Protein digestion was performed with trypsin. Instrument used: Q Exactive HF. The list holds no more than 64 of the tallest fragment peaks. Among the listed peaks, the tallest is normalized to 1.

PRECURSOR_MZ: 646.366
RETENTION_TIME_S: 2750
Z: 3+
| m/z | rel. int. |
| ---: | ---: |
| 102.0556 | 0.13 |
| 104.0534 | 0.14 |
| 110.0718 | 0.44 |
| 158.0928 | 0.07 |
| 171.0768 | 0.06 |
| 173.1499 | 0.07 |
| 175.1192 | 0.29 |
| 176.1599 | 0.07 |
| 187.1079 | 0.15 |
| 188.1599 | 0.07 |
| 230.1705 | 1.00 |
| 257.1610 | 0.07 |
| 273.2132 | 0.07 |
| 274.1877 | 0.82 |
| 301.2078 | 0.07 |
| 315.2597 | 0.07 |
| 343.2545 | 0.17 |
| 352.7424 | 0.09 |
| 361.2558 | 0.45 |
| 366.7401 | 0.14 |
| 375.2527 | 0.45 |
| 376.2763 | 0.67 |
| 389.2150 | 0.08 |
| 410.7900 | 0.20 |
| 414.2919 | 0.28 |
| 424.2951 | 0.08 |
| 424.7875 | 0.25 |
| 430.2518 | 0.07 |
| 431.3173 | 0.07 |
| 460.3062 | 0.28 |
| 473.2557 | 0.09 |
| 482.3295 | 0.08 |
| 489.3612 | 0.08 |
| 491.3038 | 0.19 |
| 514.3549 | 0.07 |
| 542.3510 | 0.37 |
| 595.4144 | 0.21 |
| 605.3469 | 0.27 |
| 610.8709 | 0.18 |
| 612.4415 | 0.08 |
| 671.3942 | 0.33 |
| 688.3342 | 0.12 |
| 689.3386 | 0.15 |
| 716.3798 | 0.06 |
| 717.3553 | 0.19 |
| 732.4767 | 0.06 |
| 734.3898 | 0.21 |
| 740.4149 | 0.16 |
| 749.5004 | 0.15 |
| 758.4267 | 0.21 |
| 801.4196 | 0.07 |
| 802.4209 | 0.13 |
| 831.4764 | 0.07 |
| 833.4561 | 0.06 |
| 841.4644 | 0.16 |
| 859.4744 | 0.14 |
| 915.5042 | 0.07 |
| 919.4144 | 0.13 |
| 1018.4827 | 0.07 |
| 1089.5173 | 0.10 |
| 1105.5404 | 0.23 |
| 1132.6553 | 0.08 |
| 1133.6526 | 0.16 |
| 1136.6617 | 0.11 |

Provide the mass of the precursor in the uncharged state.
Take the m/z, subtract 1.00728, multiply what remains by 3, and you get 1936.076 Da.

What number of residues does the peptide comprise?
It contains 15 residues.

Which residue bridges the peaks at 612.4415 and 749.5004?
That is a gap of 137.0589, so it matches histidine (H) (residue mass 137.0589).

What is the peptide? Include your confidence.
1) [+229.1629]-RLLHVAVSDVNDDVR [confident, 98%]

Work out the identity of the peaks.
110.07 = H immonium, 158.09 = y1-NH3, 175.12 = y1, 230.17 = tag ion, 257.16 = y2-NH3, 274.19 = y2, 366.74 = b4-NH3(2+), 375.25 = b4(2+), 389.22 = y3, 424.79 = b5(2+), 460.31 = b6(2+), 482.33 = b2-NH3, 595.41 = b3-NH3, 610.87 = b9(2+), 612.44 = b3, 717.36 = y6, 732.48 = b4-NH3, 749.50 = b4, 919.41 = y8, 1018.48 = y9, 1089.52 = y10
Likely also present: [+229.1629]-LAQESTMDVENDK[+229.1629], 3+, precursor 646.67. Ions: 376.28 = y1, 414.29 = b2, 491.30 = y2, 542.35 = b3, 605.35 = y3, 671.39 = b4, 734.39 = y4, 758.43 = b5, 833.46 = y5, 859.47 = b6, 1105.54 = b8